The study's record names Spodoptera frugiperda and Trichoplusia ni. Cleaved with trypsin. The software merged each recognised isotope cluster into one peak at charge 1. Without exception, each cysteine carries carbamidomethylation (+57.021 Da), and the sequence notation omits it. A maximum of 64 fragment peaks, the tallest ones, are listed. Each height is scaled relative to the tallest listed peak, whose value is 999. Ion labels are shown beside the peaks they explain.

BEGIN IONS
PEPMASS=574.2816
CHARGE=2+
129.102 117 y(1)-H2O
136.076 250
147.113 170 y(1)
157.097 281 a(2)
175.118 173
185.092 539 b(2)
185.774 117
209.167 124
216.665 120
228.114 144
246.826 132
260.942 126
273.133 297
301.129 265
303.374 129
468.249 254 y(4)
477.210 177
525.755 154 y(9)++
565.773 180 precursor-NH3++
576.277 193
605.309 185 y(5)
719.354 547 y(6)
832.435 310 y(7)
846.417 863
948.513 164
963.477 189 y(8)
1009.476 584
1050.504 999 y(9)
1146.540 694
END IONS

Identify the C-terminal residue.
K, that is, lysine.

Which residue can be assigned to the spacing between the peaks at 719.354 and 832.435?
Measured gap 113.081 versus residue mass 113.084: a match to leucine or isoleucine (L/I).

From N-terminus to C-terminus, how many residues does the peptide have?
Its length is 10 residues.

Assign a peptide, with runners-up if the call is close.
  PSMLNHSFSK (prob. 0.99)